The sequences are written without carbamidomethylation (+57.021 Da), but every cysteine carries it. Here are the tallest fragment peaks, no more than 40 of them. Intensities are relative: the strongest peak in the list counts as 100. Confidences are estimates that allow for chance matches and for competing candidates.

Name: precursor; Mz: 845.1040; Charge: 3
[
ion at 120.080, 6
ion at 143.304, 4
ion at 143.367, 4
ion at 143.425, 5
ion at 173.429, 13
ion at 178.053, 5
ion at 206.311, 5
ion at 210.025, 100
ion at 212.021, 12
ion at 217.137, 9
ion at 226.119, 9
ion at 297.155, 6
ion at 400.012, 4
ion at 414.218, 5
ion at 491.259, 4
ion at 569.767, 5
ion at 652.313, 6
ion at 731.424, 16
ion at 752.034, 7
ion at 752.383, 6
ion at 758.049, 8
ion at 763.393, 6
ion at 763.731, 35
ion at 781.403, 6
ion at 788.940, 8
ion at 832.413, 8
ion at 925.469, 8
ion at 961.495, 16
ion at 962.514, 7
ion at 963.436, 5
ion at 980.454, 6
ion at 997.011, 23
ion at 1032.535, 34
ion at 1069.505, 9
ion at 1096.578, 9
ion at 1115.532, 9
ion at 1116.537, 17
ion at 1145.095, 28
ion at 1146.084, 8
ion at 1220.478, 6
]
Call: MLPQAATEDDIR(+6)GQLQSHGVQAR(+6) 90%
Modified residues: a heavy SILAC label on R12 and a heavy SILAC label on R23
Formula: C92[13C]12H173N35O36S
Mass error: -0.2 ppm
Explained intensity: 38%
Bonds covered: 7 of 22
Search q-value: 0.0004
Precursor neutral mass: 2532.290 Da
What each peak is: 763.731 -> y(21)^3, 1032.535 -> y(19)^2, 1145.095 -> y(21)^2, 997.011 -> y(18)^2, 731.424 -> y(13)^2, 961.495 -> y(17)^2, 1096.578 -> y(20)^2, 217.137 -> a(2), 788.940 -> y(14)^2, 297.155 -> int PQA

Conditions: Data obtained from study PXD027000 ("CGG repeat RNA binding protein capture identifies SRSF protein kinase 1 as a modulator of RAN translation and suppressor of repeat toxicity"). The sample comes from Homo sapiens. The sample: strain: HEK293T; material: cells; extract: FLAG pull-down of PP7-tagged RNA. Proteolysis: trypsin. Run on Orbitrap Fusion, fragmented with HCD.